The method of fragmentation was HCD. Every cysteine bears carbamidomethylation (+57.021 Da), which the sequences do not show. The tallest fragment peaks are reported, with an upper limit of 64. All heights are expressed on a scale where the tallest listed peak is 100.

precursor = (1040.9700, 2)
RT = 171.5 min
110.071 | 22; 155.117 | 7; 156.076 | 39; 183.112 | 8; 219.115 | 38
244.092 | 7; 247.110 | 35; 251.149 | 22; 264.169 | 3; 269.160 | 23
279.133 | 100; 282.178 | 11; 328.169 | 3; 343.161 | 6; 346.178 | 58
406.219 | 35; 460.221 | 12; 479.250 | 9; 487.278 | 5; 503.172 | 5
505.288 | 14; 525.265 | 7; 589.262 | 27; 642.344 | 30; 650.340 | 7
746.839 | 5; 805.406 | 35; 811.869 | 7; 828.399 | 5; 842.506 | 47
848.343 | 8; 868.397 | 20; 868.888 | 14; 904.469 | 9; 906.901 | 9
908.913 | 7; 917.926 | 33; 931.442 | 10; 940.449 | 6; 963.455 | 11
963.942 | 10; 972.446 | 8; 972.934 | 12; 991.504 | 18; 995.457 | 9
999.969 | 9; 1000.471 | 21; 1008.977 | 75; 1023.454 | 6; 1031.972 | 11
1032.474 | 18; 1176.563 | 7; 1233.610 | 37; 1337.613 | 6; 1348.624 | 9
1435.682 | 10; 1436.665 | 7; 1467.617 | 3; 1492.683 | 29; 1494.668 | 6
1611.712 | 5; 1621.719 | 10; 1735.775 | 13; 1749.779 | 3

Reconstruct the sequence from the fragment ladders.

The precursor has m/z 1040.9700 and charge 2+, which gives a neutral mass of 2079.925 Da.

y series, read from the C-terminus, starting from water plus a proton (19.018):
y1 156.076: +137.058 = H
y2 269.160: +113.084 = L/I
y3 406.219: +137.059 = H
y4 505.288: +99.069 = V
y5 642.344: +137.056 = H
y6 805.406: +163.062 = Y
y7 904.469: +99.063 = V
y8 991.504: +87.035 = S
y 1233.610: +242.106 = a gap (could be N + Q, in either order)
y 1348.624: +115.014 = D
y 1492.683: +144.059 = a gap (could be G + S, in either order)
y 1621.719: +129.036 = E
y 1735.775: +114.056 = N
Gap between the last y ion and the whole peptide (MH+): 345.16 = unidentified residues

Start at 1.007 (a proton) and follow the b series from the N-terminus:
b2 247.110: +246.103 = a gap (could be M(+15.99) + V, in either order)
b3 346.178: +99.068 = V
b4 460.221: +114.043 = N
b5 589.262: +129.041 = E
b 848.343: +259.081 = a gap (could be C(+57.02) + V, or M + Q, in either order)

Result: <246.103>VNE<144.059>D<242.106>SVYHVHLH, incomplete where a mass is shown. I and L are not distinguished.

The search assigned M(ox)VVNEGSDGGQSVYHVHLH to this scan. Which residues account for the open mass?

M(ox)V weighs 246.104, for the gap of 246.103.
GS weighs 144.053, for the gap of 144.059.
GGQ weighs 242.102, for the gap of 242.106.
Whole peptide: calculated 2079.943 Da, measured 2079.925.

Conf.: very likely
Identified fragments:
1008.977 precursor-CH4SO++
346.178 b3
156.076 y1
219.115 a2
1233.610 y11
247.110 b2
805.406 y6
406.219 y3
917.926 y17++
642.344 y5
1492.683 y14
589.262 b5
269.160 y2
110.071 H immonium
251.149 y2-H2O
868.397 y16++
991.504 y8
1032.474 precursor-NH3++
505.288 y4
1735.775 y16
460.221 b4
963.455 b18++
282.178 b3-CH4SO
1031.972 precursor-H2O++
1621.719 y15
1435.682 y13
1348.624 y12
906.901 b17++
904.469 y7
848.343 b8
183.112 b2-CH4SO
244.092 internal NE
908.913 y17-H2O++
525.265 b5-CH4SO
343.161 internal VNE
746.839 y14++
487.278 y4-H2O
328.169 b3-H2O